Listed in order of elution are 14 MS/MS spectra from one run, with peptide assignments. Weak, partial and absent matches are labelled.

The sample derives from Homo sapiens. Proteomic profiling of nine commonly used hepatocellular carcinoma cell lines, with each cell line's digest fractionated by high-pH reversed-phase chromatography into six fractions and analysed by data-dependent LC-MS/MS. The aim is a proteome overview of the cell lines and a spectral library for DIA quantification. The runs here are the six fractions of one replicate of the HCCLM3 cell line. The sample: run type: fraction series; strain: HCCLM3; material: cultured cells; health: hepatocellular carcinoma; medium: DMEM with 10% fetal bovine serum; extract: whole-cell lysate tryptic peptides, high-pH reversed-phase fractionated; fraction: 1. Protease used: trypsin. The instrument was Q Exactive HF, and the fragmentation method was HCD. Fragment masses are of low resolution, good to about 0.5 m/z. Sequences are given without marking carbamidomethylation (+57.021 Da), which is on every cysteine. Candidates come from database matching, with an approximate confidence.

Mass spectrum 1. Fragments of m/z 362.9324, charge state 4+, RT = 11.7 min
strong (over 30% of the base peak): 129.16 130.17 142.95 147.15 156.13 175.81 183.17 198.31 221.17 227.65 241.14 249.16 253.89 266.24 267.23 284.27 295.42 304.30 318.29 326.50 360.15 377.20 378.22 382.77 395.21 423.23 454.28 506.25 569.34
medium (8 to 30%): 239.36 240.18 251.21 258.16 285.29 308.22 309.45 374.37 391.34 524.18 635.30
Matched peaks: 129.16 (y1-H2O); 147.15 (y1); 198.31 (b3²⁺); 258.16 (b2); 266.24 (y2-H2O); 284.27 (y2); 391.34 (b6²⁺); 395.21 (b3); 454.28 (y4); 569.34 (y5); 635.30 (b5-NH3)
What it could be:
- KEHQEEVDGLHK [99%]
Chemical formula: C61H97N19O22
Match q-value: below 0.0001
Source protein: Keratin, type I cytoskeletal 20 (KRT20, P35900)
Precursor neutral mass: 1447.700 Da

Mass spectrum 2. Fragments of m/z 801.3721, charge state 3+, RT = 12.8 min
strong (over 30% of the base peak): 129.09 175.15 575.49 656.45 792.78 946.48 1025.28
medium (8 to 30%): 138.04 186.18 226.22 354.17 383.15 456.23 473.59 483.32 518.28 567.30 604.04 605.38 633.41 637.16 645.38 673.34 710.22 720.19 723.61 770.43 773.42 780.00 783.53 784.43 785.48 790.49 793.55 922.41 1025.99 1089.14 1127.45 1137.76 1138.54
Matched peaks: 175.15 (y1); 226.22 (b2); 354.17 (b3); 456.23 (b13³⁺); 518.28 (y4); 633.41 (y5); 784.43 (b15²⁺); 922.41 (y8); 1025.28 (y19²⁺); 1089.14 (y20²⁺); 1137.76 (y21²⁺)
What it could be:
- KPKPERPPSSSSSDSDSDEVDR [90%]
Chemical formula: C96H156N30O42
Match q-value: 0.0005
Source protein: Hepatoma-derived growth factor-related protein 2 (HDGFL2, Q7Z4V5)
Precursor neutral mass: 2401.094 Da

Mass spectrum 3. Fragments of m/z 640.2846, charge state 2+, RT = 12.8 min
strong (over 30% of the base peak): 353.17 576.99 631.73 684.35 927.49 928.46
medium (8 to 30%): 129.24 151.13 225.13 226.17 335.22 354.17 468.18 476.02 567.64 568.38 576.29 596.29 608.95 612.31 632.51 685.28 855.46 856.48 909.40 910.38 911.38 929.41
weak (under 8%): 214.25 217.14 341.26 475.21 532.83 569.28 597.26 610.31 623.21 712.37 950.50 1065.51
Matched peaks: 335.22 (b3-H2O); 341.26 (y5-H2O²⁺); 353.17 (b3); 354.17 (b3+i); 468.18 (b4); 576.29 (y9²⁺); 631.73 (precursor-H2O²⁺); 909.40 (y7-H2O); 910.38 (y7-NH3); 911.38 (y7-NH3+i); 927.49 (y7); 928.46 (y7+i); 950.50 (b8-H2O)
What it could be:
- QHSDLEEEHR [50%]
- QSHDLEEEHR [20%]
- something else [30%]
The peaks leave doubt about the order of one residue pair.
Precursor neutral mass: 1278.555 Da

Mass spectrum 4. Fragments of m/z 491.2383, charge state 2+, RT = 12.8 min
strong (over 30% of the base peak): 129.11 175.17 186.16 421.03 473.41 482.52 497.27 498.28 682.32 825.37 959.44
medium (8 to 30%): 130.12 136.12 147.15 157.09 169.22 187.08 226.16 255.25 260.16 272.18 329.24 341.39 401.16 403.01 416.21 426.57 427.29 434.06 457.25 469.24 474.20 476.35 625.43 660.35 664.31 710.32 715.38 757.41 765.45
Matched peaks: 157.09 (y1-H2O); 175.17 (y1); 255.25 (y2-NH3); 260.16 (b2); 272.18 (y2); 427.29 (y7²⁺); 457.25 (y4); 482.52 (precursor-H2O²⁺); 710.32 (b6)
What it could be:
- QMHQNAPR [95%]
Chemical formula: C39H64N16O12S
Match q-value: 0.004
Source protein: Bromodomain and WD repeat-containing protein 1 (BRWD1, Q9NSI6)
Precursor neutral mass: 980.462 Da

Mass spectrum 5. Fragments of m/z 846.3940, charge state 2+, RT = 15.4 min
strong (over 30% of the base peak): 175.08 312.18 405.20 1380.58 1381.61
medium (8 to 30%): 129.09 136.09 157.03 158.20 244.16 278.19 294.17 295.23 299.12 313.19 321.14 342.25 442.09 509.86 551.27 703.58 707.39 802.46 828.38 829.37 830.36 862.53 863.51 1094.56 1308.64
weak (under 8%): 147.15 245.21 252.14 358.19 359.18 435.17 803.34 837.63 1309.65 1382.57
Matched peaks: 157.03 (y1-H2O); 175.08 (y1); 294.17 (y2-H2O); 295.23 (y2-NH3); 312.18 (y2); 358.19 (b5); 509.86 (y8²⁺); 703.58 (y12²⁺); 830.36 (b9); 837.63 (precursor-H2O²⁺); 862.53 (y7); 863.51 (y7+i); 1380.58 (b14); 1381.61 (b14+i)
What it could be:
- GGGDANSDRPPLQDHR [90%]
Chemical formula: C67H106N26O26
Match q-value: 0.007
Source protein: RNA polymerase II-associated protein 1 (RPAP1, Q9BWH6)
Precursor neutral mass: 1690.773 Da

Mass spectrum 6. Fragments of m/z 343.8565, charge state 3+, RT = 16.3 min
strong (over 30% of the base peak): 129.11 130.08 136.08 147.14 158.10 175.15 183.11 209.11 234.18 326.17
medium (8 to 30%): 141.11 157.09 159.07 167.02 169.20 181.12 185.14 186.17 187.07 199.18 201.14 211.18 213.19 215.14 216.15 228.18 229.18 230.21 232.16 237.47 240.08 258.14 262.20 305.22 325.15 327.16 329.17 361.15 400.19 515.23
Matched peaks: 129.11 (y1-H2O); 147.14 (y1); 234.18 (y2); 305.22 (y3); 329.17 (b3); 400.19 (b4); 515.23 (b5 or y5)
What it could be:
- KEAADPLASK [99%]
Chemical formula: C44H76N12O16
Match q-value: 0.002
Source protein: Coatomer subunit beta (COPB1, P53618)
Precursor neutral mass: 1028.548 Da

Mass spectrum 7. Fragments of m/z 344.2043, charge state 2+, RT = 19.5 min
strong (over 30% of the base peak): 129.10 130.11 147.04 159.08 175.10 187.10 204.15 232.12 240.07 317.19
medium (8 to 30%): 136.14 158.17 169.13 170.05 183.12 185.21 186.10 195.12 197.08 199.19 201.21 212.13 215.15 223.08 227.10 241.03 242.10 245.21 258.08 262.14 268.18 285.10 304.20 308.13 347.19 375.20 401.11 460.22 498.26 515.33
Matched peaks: 129.10 (y1-H2O); 147.04 (y1); 159.08 (a2); 169.13 (b2-H2O); 186.10 (y2-H2O); 187.10 (b2); 204.15 (y2); 240.07 (b3-H2O); 258.08 (b3); 317.19 (y3)
What it could be:
- ADALLGK [80%]
- LGAELGK [10%]
More than one sequence is compatible with the scan.
Precursor neutral mass: 686.394 Da

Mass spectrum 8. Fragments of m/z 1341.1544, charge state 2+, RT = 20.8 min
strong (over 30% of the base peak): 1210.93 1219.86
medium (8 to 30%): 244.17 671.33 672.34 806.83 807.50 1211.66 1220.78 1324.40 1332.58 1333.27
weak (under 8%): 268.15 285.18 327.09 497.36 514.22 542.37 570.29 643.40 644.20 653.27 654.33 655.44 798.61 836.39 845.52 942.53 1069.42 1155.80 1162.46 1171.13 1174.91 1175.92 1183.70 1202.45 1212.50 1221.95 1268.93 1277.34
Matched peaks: 244.17 (y2); 268.15 (b2-NH3); 285.18 (b2); 514.22 (a4); 542.37 (b4); 570.29 (y6); 643.40 (a5); 653.27 (b5-H2O); 671.33 (b5); 672.34 (b5+i); 806.83 (b14²⁺); 836.39 (y10-H2O); 1069.42 (y12); 1210.93 (b24-H2O²⁺); 1219.86 (b24²⁺); 1277.34 (y25²⁺)
What it could be:
- QRQEEPPPGPQRPDQSAAAAGPGDPK [90%]
Chemical formula: C112H177N37O40
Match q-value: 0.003
Source protein: Telomerase RNA component interacting RNase (TRIR, Q9BQ61)
Precursor neutral mass: 2680.294 Da

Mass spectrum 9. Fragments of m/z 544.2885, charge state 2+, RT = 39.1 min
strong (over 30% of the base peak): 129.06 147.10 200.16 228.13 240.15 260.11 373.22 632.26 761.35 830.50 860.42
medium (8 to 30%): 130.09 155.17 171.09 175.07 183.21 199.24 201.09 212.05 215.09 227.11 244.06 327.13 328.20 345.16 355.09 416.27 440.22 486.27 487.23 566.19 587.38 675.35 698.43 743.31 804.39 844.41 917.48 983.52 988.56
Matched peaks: 129.06 (y1-H2O); 147.10 (y1); 200.16 (a2); 227.11 (y2-NH3); 228.13 (b2); 244.06 (y2); 327.13 (b3); 345.16 (y3); 486.27 (y5-NH3); 632.26 (y6); 743.31 (b7); 761.35 (y7); 844.41 (b8); 860.42 (y8)
What it could be:
- ARVEEASTPK [99%]
Chemical formula: C45H78N14O17
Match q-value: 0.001
Source protein: Atrophin-1 (ATN1, P54259)
Precursor neutral mass: 1086.562 Da

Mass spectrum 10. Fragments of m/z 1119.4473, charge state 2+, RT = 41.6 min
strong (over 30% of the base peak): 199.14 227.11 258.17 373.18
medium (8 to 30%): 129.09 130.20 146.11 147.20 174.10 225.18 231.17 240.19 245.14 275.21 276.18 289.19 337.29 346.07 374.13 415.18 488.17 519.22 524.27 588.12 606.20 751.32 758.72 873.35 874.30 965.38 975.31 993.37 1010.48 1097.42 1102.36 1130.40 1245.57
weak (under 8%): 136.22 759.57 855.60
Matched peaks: 129.09 (y1-H2O); 136.22 (immonium Y); 146.11 (a1); 147.20 (y1); 174.10 (b1); 258.17 (y2-H2O); 276.18 (y2); 289.19 (b2); 373.18 (y3); 374.13 (y3+i); 488.17 (y4); 519.22 (b4); 588.12 (b5-H2O); 606.20 (b5); 751.32 (b6-H2O); 965.38 (a8); 975.31 (b8-H2O); 993.37 (b8); 1130.40 (b9); 1245.57 (y11)
What it could be:
- [Acetyl]-MDDDSYSHHSGLEYADPEK [99%]
Chemical formula: C94H132N24O38S
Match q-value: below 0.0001
Source protein: Caveolin-2 (CAV2, P51636)
Precursor neutral mass: 2236.880 Da

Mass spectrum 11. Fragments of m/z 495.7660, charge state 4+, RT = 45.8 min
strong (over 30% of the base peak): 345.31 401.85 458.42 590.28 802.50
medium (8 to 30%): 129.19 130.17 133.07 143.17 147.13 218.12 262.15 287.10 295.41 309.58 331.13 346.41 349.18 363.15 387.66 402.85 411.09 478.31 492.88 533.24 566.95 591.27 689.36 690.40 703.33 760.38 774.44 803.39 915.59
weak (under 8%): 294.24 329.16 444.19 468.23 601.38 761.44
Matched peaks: 147.13 (y1); 262.15 (y2); 294.24 (b2); 309.58 (b5²⁺); 345.31 (b6²⁺); 363.15 (y3); 401.85 (b7²⁺); 458.42 (b8²⁺); 533.24 (y5); 566.95 (b10²⁺); 590.28 (y6); 591.27 (y6+i); 689.36 (b6); 690.40 (b6+i); 703.33 (y7); 760.38 (y8); 761.44 (y8+i); 774.44 (a7); 802.50 (b7); 803.39 (b7+i); 915.59 (b8)
What it could be:
- HRPQVAIICGSGLGGLTDK as its M+1 isotope [90%]
Chemical formula: C84H143N27O26S
Precursor neutral mass: 1979.035 Da (M+1 peak)

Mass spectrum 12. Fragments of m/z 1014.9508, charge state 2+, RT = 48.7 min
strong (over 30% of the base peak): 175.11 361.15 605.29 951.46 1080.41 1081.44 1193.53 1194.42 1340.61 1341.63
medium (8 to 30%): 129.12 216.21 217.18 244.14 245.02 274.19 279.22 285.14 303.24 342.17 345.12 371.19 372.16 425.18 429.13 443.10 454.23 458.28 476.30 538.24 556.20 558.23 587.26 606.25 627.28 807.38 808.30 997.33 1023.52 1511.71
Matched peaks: 175.11 (y1 or b2); 274.19 (y2); 285.14 (b3-H2O); 303.24 (b3); 361.15 (y3); 458.28 (y4-H2O); 476.30 (y4); 558.23 (b6-H2O); 587.26 (y5-H2O); 605.29 (y5); 606.25 (y5+i); 807.38 (y7); 808.30 (y7+i); 1023.52 (y9); 1080.41 (y10); 1081.44 (y10+i); 1193.53 (y11); 1340.61 (y12); 1341.63 (y12+i)
What it could be:
- SSQSEGIFLGSESDEDSVR [99%]
Chemical formula: C82H129N23O37
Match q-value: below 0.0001
Source protein: Histone-lysine N-methyltransferase SETD2 (SETD2, Q9BYW2)
Precursor neutral mass: 2027.887 Da

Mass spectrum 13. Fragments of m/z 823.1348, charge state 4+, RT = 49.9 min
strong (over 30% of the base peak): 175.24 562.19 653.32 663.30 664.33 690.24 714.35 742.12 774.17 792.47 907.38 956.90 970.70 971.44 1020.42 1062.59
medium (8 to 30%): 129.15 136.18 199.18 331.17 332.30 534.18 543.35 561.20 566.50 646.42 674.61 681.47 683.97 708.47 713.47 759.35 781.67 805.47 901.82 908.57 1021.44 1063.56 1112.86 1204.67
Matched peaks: 136.18 (immonium Y); 175.24 (y1); 332.30 (y5²⁺); 561.20 (b5-H2O); 562.19 (b5-NH3); 566.50 (y4); 646.42 (y5-NH3); 653.32 (b16³⁺); 663.30 (y5); 664.33 (y5+i); 759.35 (b13-H2O²⁺); 792.47 (y6); 805.47 (b7); 907.38 (y7); 908.57 (y7+i); 970.70 (b16-H2O²⁺); 1020.42 (y8); 1021.44 (y8+i); 1204.67 (y10)
What it could be:
- QPESHPEETEEELREHQALLDEPYLDR [90%]
Chemical formula: C140H213N39O53
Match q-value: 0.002
Source protein: Histone deacetylase 4 (HDAC4, P56524)
Precursor neutral mass: 3288.510 Da

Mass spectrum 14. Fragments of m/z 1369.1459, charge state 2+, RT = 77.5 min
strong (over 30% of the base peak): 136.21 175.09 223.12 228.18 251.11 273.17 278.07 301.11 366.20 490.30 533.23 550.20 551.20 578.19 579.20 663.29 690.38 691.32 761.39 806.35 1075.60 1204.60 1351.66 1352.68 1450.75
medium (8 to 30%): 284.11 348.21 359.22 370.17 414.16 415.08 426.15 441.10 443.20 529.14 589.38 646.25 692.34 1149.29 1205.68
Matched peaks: 175.09 (y1); 278.07 (b2); 359.22 (y3); 441.10 (b3); 490.30 (y4); 550.20 (a4); 578.19 (b4); 579.20 (b4+i); 589.38 (y5); 663.29 (a5); 690.38 (y6); 691.32 (b5); 692.34 (b5+i); 761.39 (y7); 806.35 (b6); 1075.60 (y10); 1149.29 (y21²⁺); 1204.60 (y11); 1205.68 (y11+i); 1351.66 (y12); 1352.68 (y12+i); 1450.75 (y13)
What it could be:
- YNYHLDSSGSYVFENTVATVMALR [99%]
Chemical formula: C122H181N31O39S
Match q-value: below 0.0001
Source protein: Alanine--tRNA ligase, cytoplasmic (AARS1, P49588)
Precursor neutral mass: 2736.277 Da